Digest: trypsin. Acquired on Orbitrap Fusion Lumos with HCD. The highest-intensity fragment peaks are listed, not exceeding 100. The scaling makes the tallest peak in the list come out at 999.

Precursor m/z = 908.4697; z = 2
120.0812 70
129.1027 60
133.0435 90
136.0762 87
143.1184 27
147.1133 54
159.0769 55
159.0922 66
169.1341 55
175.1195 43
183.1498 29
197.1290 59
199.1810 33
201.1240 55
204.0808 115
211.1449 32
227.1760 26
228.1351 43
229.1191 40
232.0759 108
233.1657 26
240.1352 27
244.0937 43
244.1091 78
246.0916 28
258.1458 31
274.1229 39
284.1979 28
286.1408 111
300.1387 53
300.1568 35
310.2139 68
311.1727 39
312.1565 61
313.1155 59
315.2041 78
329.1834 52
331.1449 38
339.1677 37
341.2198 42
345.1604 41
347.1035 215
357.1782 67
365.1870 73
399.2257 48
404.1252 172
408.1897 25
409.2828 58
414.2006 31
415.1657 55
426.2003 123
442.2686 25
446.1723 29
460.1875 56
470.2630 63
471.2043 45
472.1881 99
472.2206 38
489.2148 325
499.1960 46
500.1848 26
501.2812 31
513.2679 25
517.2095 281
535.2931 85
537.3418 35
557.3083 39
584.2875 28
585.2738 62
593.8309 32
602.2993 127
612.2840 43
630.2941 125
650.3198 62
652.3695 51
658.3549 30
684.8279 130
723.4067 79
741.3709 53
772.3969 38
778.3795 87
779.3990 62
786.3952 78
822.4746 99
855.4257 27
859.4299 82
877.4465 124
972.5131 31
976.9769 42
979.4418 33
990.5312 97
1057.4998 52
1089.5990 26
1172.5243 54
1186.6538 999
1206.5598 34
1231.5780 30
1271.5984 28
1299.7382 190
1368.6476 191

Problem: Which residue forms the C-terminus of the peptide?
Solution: Lysine, i.e. K.

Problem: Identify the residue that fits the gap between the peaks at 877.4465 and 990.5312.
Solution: Observed difference: 113.0847. Matching residue: leucine or isoleucine (L/I). Residue mass: 113.0841.

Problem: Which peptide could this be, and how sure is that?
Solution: C(cam)ADGLLPVIVQDAVSMK
Estimated confidence: near certain, 99%

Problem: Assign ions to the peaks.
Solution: 129.1027 [y1-H2O] | 133.0435 [a1] | 147.1133 [y1] | 169.1341 [internal PV-CO] | 183.1498 [internal LP-CO] | 197.1290 [internal PV] | 199.1810 [internal LL-CO] | 204.0808 [a2] | 211.1449 [internal LP] | 227.1760 [internal LL] | 228.1351 [internal VQ] | 232.0759 [b2] | 240.1352 [internal AVS-H2O] | 244.0937 [internal QD] | 258.1458 [internal AVS] | 284.1979 [internal GLL] | 286.1408 [internal DGL] | 310.2139 [internal LPV] | 341.2198 [internal IVQ] | 347.1035 [b3] | 357.1782 [internal ADGL] | 365.1870 [y3] | 399.2257 [internal DGLL] | 404.1252 [b4] | 409.2828 [internal PVIV] | 414.2006 [internal VQDA] | 489.2148 [a5] | 499.1960 [b5-H2O] | 517.2095 [b5] | 535.2931 [y5] | 537.3418 [internal PVIVQ] | 593.8309 [y11++] | 602.2993 [a6] | 612.2840 [b6-H2O] | 630.2941 [b6] | 650.3198 [y6] | 652.3695 [internal PVIVQD] | 778.3795 [y7] | 859.4299 [y8-H2O] | 877.4465 [y8] | 972.5131 [y9-H2O] | 990.5312 [y9] | 1089.5990 [y10] | 1186.6538 [y11] | 1299.7382 [y12]

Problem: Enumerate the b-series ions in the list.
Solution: b2, b3, b4, b5 and b6.

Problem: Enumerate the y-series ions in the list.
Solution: y1, y3, y5, y6, y7, y8, y9, y10, y11 and y12.

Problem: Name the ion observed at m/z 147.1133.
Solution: Ion: y1. m/z: 147.1133. Corresponds to the last residue (K), charge 1+.